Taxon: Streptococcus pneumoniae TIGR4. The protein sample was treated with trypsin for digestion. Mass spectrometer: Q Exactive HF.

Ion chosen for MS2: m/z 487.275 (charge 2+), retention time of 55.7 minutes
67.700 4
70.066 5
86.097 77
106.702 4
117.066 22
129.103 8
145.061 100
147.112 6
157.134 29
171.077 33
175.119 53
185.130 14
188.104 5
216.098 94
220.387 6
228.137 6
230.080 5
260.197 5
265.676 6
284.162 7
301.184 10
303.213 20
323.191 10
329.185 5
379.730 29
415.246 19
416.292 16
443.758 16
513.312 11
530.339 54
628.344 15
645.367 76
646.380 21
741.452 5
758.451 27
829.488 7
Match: SGALDNLKR
Confidence: 0.99
Formula: C40H72N14O14 | Share of listed intensity explained: 86% | Backbone bonds with an ion: 8 of 8 | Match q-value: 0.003 | Protein match: 6,7-dimethyl-8-ribityllumazine synthase (ribH, P66040) | Location: 32-40 | Organism: Streptococcus pneumoniae | Order not shown by the fragments: none
Fragment ions: immonium L/I (86.097), a2 (117.066), b2 (145.061), int(AL-CO) (157.134), y1 (175.119), int(AL) (185.130), a3 (188.104), b3 (216.098), y4++ (265.676), a4 (301.184), y2 (303.213), y5++ (323.191), b4 (329.185), y6++ (379.730), y7++ (415.246), y3 (416.292), y8++ (443.758), y4-NH3 (513.312), y4 (530.339), y5-NH3 (628.344), y5 (645.367), y6 (758.451), y7 (829.488)